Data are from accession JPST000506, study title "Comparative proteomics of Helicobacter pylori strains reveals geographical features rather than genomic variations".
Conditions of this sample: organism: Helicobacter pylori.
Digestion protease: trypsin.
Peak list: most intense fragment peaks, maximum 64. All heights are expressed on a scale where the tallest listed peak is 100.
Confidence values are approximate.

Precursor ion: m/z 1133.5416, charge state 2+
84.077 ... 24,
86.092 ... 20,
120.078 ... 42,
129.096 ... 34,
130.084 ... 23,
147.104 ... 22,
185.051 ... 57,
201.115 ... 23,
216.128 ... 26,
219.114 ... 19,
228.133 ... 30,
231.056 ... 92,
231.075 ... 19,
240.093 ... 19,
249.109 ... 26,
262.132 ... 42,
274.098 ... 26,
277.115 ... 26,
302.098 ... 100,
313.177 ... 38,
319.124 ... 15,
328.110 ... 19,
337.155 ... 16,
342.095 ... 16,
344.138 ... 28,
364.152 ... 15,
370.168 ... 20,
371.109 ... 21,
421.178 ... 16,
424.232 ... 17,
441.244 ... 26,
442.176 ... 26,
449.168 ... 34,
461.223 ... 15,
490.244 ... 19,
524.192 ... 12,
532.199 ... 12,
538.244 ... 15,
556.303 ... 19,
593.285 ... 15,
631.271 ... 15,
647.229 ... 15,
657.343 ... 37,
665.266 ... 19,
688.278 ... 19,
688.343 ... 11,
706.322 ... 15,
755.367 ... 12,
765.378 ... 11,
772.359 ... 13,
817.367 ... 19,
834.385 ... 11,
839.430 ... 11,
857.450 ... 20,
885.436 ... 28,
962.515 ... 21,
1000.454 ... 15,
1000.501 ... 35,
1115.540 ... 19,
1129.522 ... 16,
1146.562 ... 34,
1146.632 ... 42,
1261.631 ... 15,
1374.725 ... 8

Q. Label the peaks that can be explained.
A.
imm(F)	120.078
y1-17	130.084
b2	231.056
y2	262.132
a3	274.098
b3	302.098
int. FES	364.152
a4	421.178
int. PSKQ	441.244
b4	449.168
y4	490.244
b6-18	647.229
b6	665.266
y6	706.322
b14-17^2+	772.359
y7-17	817.367
y7	834.385
y8	962.515
y10-17	1129.522
y10	1146.562
y11	1261.631
y12	1374.725

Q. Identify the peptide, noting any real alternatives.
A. DDAFESLNLDPSKQESDLDK, 99%

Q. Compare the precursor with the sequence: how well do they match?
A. The m/z should be 1133.5215 in theory, so the error is +17.7 ppm.

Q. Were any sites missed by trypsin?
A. 1; cleavage was missed after K13.